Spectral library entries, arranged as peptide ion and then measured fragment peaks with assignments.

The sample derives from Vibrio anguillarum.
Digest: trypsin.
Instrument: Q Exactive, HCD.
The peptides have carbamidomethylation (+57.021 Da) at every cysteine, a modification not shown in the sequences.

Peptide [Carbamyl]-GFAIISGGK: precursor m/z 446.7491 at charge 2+
69.071 <2>
70.029 <2>
70.066 <7>
72.082 <11>
73.048 <4>
74.061 <5>
84.045 <6>
84.081 <40> <K-NH3 immonium>
86.097 <100> <L/I immonium>
87.056 <8>
88.040 <4>
91.058 <8>
91.984 <3>
101.035 <4> <b1>
101.108 <3> <K immonium>
102.055 <7>
104.053 <2>
105.066 <2>
110.072 <2>
115.087 <3>
120.081 <94> <F immonium>
127.087 <5>
128.107 <6>
129.103 <26> <y1-H2O>
130.087 <17> <y1-NH3>
136.076 <3>
141.102 <2>
143.118 <3>
147.113 <19> <y1>
149.023 <3>
149.045 <3>
155.082 <3>
155.118 <2>
157.134 <4> <int. AI-CO>
167.056 <5>
173.129 <71> <int. IS-CO>
175.119 <3>
177.102 <13>
183.113 <4> <int. IS-H2O>
185.129 <3> <int. AI>
186.124 <2> <y2-H2O>
191.118 <2> <int. FA-CO>
199.180 <4>
201.124 <20> <int. IS>
204.135 <5> <y2>
205.098 <4>
219.113 <2> <int. FA>
220.109 <2> <a2>
221.129 <3>
223.064 <4>
225.043 <2>
229.118 <6>
231.113 <2>
248.103 <20> <b2>
249.123 <1>
261.156 <7> <y3>
276.135 <1>
294.181 <12>
297.153 <3>
301.034 <2>
312.659 <3>
316.150 <7>
319.140 <9> <b3>
341.018 <1>
348.150 <3>
348.188 <13> <y4>
359.029 <7>
360.029 <9>
361.025 <5>
369.671 <3>
370.173 <3>
391.676 <2>
400.681 <4>
406.165 <3>
413.671 <3>
461.272 <11> <y5>
559.234 <1>
574.356 <5> <y6>
645.395 <5> <y7>
Est. probability: 0.90

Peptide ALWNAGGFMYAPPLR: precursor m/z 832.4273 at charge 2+
120.081 <41> <F immonium>
129.102 <29>
130.065 <8>
130.086 <10>
132.081 <7>
133.043 <6>
136.076 <63> <Y immonium>
138.055 <5>
143.118 <7>
147.113 <18>
153.019 <6>
157.098 <7>
157.134 <18> <a2>
158.093 <6> <y1-NH3>
159.092 <100> <W immonium>
169.134 <13>
170.060 <6>
173.129 <7>
175.119 <21> <y1>
183.150 <8> <int. PL-CO>
185.093 <5>
185.129 <13> <b2>
185.165 <6>
186.088 <7> <int. NA>
187.072 <9>
187.087 <7>
187.108 <5>
187.144 <10>
193.097 <12>
197.128 <14>
198.088 <5>
199.181 <8>
200.104 <6>
200.140 <7>
201.087 <8>
201.124 <13>
207.113 <5> <int. YA-CO>
211.145 <5> <int. PL>
212.103 <5>
213.087 <10>
213.160 <6>
214.098 <6>
215.139 <15>
219.150 <5>
221.093 <8>
223.108 <50>
226.119 <7>
227.175 <9>
228.134 <19>
229.119 <6>
230.113 <8>
233.165 <7>
235.109 <5> <int. YA>
241.093 <9>
242.151 <5>
243.135 <6>
248.161 <11>
251.103 <42>
257.125 <7>
259.105 <6>
262.087 <6>
272.125 <6>
272.175 <5>
278.114 <6>
279.135 <5>
284.103 <20>
286.140 <5>
298.213 <5>
301.130 <20> <int. WN>
303.051 <5>
312.156 <5>
327.204 <7>
329.184 <5>
341.219 <12>
349.172 <5>
355.071 <5>
363.188 <5>
371.210 <5> <b3>
372.189 <9>
389.692 <6>
422.278 <8>
440.289 <7>
465.281 <15> <y4-NH3>
482.309 <72> <y4>
511.266 <6>
553.346 <17> <y5>
556.288 <9> <b5>
670.288 <7>
716.411 <17> <y6>
771.333 <9>
798.450 <14>
847.451 <11> <y7>
899.394 <5>
934.455 <5>
970.432 <7>
994.519 <7> <y8>
1051.541 <12> <y9>
1108.564 <40> <y10>
1179.601 <22> <y11>
1293.646 <16> <y12>
Est. probability: 0.99

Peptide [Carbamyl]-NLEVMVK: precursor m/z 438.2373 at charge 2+
61.011 <2>
62.061 <8>
69.071 <1>
70.030 <2>
70.066 <9>
72.081 <29> <V immonium>
72.083 <1>
74.061 <11>
84.045 <8> <E-H2O immonium>
84.081 <28> <K-NH3 immonium>
84.084 <1>
86.094 <2>
86.097 <100> <L/I immonium>
87.045 <10>
87.056 <50> <N immonium>
88.040 <12>
89.060 <2>
90.056 <1>
91.985 <9>
92.017 <2>
101.072 <5>
101.108 <1> <K immonium>
102.055 <9> <E immonium>
102.092 <1>
104.053 <16> <M immonium>
110.072 <2>
115.051 <64>
115.087 <1>
120.081 <15>
123.117 <2>
127.087 <5>
129.102 <52> <y1-H2O>
129.107 <2>
130.050 <2>
130.061 <10> <a1>
130.086 <28> <y1-NH3>
133.086 <1>
136.076 <5>
141.103 <2>
143.118 <2>
145.097 <14>
147.113 <63> <y1>
155.118 <8>
157.097 <9>
157.134 <4>
158.056 <64> <b1>
159.092 <2>
160.043 <1>
173.093 <5>
173.128 <2>
175.090 <2>
175.119 <5>
183.113 <32>
183.120 <1>
185.129 <2>
197.129 <4>
199.181 <3>
200.139 <23>
200.148 <1>
201.123 <10>
202.108 <3>
203.121 <13>
209.093 <4>
210.025 <9>
211.010 <2>
211.108 <4>
215.139 <5>
226.119 <52>
228.135 <4>
228.171 <4> <y2-H2O>
229.119 <11>
231.116 <22>
240.196 <19>
243.134 <9>
243.146 <3> <a2>
246.181 <34> <y2>
251.052 <1>
254.114 <4> <b2-NH3>
258.145 <2>
258.206 <62>
270.182 <2>
271.140 <7> <b2>
276.218 <4>
291.116 <2>
312.154 <1>
342.148 <2> <int. EVM-H2O>
342.203 <7> <int. LEV>
355.161 <11>
360.160 <5> <int. EVM>
364.704 <7>
377.222 <15> <y3>
383.156 <8> <b3-NH3>
389.214 <2>
399.708 <8>
400.184 <2> <b3>
473.244 <2> <int. LEVM>
476.290 <19> <y4>
587.320 <1> <y5-H2O>
605.334 <7> <y5>
718.413 <2> <y6>
Est. probability: 0.85